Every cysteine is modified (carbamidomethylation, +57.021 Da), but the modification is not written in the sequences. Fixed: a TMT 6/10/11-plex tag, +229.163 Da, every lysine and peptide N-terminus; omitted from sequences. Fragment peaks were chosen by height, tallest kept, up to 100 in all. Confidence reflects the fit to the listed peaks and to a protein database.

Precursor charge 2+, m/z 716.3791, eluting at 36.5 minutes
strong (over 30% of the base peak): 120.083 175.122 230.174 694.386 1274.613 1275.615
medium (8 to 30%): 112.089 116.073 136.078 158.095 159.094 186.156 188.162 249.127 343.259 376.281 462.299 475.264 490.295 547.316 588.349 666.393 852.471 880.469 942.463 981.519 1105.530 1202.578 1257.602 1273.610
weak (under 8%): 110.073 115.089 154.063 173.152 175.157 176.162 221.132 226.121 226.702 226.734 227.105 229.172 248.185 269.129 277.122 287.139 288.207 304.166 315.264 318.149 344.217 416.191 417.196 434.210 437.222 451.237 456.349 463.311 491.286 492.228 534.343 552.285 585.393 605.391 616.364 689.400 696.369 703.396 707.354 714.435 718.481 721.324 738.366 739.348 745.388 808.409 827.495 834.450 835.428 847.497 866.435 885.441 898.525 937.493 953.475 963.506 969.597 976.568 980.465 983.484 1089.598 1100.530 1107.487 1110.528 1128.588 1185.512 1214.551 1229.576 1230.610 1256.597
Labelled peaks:
175.122 y1
304.166 y2
451.237 y3
552.285 y4
738.366 y5
885.441 y6
942.463 y7
1105.530 y8
490.295 b2
547.316 b3
694.386 b4
880.469 b5
981.519 b6
1128.588 b7
158.095 y1-NH3
287.139 y2-NH3
434.210 y3-NH3
963.506 b6-H2O
462.299 a2
666.393 a4
852.471 a5
492.228 int(GFWT)
112.089 R-NH3 immonium
120.083 F immonium
136.078 Y immonium
159.094 W immonium
230.174 tag ion
Peptide candidates: {"PYGFWTFER": "99%"}
Modified residues: only the fixed ones
Elemental formula: C68[13C]4H95N14[15N]O16
Backbone bonds with an ion: 8 of 8
From protein: (thale cress) hypothetical protein (AXX17_At1g61270, A0A178W1I8)
Location: 50-58
Observed mass: 1430.744 Da
Stretches of unproven order: none

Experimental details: The sample was obtained from Arabidopsis thaliana. Sample details: material: whole seedlings. Cleavage enzyme: trypsin. Measured on Q Exactive (HCD).